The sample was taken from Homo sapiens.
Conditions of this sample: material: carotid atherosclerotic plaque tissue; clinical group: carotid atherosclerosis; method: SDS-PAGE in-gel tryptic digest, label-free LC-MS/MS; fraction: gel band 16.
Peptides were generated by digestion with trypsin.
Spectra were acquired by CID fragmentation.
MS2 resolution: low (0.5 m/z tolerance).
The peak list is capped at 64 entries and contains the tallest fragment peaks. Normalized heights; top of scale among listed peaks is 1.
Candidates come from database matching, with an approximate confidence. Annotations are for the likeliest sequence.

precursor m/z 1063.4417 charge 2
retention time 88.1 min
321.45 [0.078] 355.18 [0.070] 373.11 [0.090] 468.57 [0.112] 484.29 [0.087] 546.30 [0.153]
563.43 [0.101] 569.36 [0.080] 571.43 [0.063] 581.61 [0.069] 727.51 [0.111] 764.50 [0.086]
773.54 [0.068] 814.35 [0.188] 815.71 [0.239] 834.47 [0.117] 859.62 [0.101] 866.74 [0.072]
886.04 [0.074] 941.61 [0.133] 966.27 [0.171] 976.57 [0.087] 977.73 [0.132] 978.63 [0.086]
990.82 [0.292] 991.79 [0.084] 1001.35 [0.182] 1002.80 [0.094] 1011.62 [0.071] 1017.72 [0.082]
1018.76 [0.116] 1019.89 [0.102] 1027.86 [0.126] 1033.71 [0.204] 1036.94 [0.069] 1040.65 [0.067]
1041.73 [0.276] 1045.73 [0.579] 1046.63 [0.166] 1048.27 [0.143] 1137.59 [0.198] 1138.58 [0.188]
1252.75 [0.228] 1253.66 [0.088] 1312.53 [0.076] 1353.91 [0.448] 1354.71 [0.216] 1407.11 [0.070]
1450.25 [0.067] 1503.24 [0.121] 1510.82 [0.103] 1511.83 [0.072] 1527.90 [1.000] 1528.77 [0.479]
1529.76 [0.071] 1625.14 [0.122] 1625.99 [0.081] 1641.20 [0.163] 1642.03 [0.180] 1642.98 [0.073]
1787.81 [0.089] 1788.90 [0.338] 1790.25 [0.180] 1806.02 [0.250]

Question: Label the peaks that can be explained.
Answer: y3 321.45 | b3-H2O 355.18 | b4-H2O 468.57 | y4 484.29 | y9++ 569.36 | a5 571.43 | b5-H2O 581.61 | y6 727.51 | y12++ 764.50 | b6 773.54 | y15++ 941.61 | y8 977.73 | y8 iso1 978.63 | y9 1137.59 | y10 1252.75 | y10 iso1 1253.66 | y11 1353.91 | y12-NH3 1510.82 | y12-NH3 iso1 1511.83 | y12 1527.90 | y12 iso1 1528.77 | b14-H2O 1787.81 | b14-NH3 1788.90 | b14 1806.02

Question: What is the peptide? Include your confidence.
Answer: EDQLLC[+71.0371]TDC[+57.0215]YSNEYSSK (prob. 90%)

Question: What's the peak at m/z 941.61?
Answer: m/z 941.61, ion y15++, the last 15 residues (QLLCTDCYSNEYSSK), charge 2+.

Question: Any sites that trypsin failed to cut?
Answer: No.

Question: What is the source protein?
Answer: Four and a half LIM domains protein 2 (FHL2, Q14192), residues 84 to 100.